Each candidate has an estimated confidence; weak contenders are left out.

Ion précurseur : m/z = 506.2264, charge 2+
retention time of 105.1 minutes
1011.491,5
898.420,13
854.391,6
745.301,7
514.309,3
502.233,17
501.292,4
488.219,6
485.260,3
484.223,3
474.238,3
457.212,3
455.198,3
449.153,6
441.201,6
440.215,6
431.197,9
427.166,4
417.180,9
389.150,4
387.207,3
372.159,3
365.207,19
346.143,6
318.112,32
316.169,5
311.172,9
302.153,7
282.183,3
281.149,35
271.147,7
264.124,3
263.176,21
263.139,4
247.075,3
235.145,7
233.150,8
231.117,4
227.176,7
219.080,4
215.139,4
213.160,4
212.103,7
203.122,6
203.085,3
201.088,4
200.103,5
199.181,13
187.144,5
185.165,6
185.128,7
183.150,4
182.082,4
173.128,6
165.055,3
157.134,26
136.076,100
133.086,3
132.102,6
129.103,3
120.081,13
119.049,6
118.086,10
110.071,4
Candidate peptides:
1. MADALDNYV | almost certain
Elemental formula: C43H66N10O16S
Calculated mass: 1010.4379 Da
Explained intensity: 38%
Backbone bonds with an ion: 6 of 8
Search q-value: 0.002
Fragment annotation: 118.086 [y1]; 281.149 [y2]; 203.085 [b2]; 318.112 [b3]; 389.150 [b4]; 502.233 [b5]; 263.139 [y2-H2O]; 484.223 [b5-H2O]; 474.238 [a5]; 136.076 [imm Y]

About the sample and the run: Source species: Homo sapiens. Recorded for this sample: material: primary tumor tissue (colon); clinical group: colorectal adenocarcinoma; extract: HLA class I peptides (W6/32 immunoprecipitation). No protease was added before measurement. Spectrometer: Orbitrap Ascend.